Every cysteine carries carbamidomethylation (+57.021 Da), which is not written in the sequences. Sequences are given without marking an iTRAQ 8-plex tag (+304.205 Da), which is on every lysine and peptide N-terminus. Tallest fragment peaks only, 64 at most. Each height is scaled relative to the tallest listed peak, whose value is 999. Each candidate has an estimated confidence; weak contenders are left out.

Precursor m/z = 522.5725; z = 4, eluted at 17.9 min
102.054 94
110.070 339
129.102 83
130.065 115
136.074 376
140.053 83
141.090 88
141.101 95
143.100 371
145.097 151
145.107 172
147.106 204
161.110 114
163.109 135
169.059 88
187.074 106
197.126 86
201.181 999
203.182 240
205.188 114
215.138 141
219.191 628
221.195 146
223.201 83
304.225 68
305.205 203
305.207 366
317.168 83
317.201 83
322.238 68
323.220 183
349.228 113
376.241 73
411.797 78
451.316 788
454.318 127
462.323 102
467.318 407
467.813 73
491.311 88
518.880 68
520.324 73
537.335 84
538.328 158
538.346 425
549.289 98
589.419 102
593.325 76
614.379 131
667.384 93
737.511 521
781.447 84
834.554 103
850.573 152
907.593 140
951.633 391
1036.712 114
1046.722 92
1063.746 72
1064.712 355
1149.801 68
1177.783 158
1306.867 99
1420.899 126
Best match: KLTILEGGESK, 50%; or KITILEGGESK, 50%
Precursor neutral mass: 2086.261 Da
Peak identities, taking the likeliest candidate: 102.054 Imm-E, 451.316 y1, 467.318 b3-H2O²⁺, 467.813 b3-NH3²⁺, 538.346 y2, 589.419 b5²⁺, 667.384 y3, 737.511 b1, 781.447 y5, 951.633 b3, 1046.722 b4-H2O, 1064.712 b4, 1306.867 b6, 1420.899 b8

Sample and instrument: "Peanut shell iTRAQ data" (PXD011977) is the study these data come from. The origin of the sample is Arachis hypogaea. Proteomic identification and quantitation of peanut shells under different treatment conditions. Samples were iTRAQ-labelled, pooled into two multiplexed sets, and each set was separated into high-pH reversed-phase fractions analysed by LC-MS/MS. Sample conditions: run type: fraction series; material: shell; extract: high-pH reversed-phase peptide fraction; itraq channels: mixed treatment conditions. The proteins were cleaved with trypsin. The instrument used was TripleTOF 5600.